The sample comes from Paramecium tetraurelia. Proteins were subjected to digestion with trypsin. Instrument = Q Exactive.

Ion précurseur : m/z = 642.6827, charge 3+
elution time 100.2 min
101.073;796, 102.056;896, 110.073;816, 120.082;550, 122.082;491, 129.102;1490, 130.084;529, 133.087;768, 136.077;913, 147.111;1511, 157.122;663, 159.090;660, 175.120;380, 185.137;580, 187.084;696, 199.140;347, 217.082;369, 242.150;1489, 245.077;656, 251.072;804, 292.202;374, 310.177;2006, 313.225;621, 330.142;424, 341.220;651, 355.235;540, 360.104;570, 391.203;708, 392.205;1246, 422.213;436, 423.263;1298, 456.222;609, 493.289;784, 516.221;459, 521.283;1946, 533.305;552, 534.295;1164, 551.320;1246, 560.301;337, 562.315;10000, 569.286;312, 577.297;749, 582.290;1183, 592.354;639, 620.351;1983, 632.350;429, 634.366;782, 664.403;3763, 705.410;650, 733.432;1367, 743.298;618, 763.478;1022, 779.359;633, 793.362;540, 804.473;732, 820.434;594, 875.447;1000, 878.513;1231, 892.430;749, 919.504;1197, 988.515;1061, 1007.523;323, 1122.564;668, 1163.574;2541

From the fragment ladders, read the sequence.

A neutral mass of 1925.026 Da follows from the precursor at m/z 642.6827 with charge 3+.

The y-ion series, read from the C-terminus, with a start of 19.018 (water plus a proton):
y1 147.111: +128.093 = K
y2 310.177: +163.066 = Y
y3 423.263: +113.086 = L/I
y4 551.320: +128.057 = Q
y5 664.403: +113.083 = L/I
y6 763.478: +99.075 = V
y7 878.513: +115.035 = D
y9 1122.564: +244.051 = a mass that would fit D + E
Mass difference, last y ion to MH+: 803.47 = a gap (residues unknown)

From the N-terminus, the b series, with one proton (1.007) as its origin:
b(n) 521.283: +520.276 = a gap (residues unknown)
b(n) 620.351: +99.068 = V
b(n) 733.432: +113.081 = L/I
b(n) 804.473: +71.041 = A
b(n) 919.504: +115.031 = D
b(n) 1163.574: +244.070 = a mass that would fit D + E, or M(+15.99) + P

b 919.504 plus y 878.513 differs from the neutral mass plus two protons by 129.02 = E

What the steps support is <gap 520.276>VLADEDVLQLYK; they leave the rest open. L = Leu or Ile.

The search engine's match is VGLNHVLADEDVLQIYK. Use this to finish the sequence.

520.276 Da is VGLNH, whose residues add up to 520.276.
Peptide mass: 1925.026 Da (calculated).

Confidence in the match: confident, 99%
Fragment matches: 147.111 y1, 310.177 y2, 423.263 y3, 551.320 y4, 664.403 y5, 763.478 y6, 878.513 y7, 1122.564 y9, 521.283 b5, 620.351 b6, 733.432 b7, 804.473 b8, 919.504 b9, 1163.574 b11, 582.290 b11^2, 130.084 y1-NH3, 534.295 y4-NH3, 820.434 y14-NH3^2, 129.102 a2, 493.289 a5, 592.354 a6, 217.082 DE-CO internal, 242.150 LQ internal, 245.077 DE internal, 341.220 VLQ internal, 355.235 LQI internal, 360.104 DED internal, 422.213 GLNH internal, 102.056 imm E, 110.073 imm H, 136.077 imm Y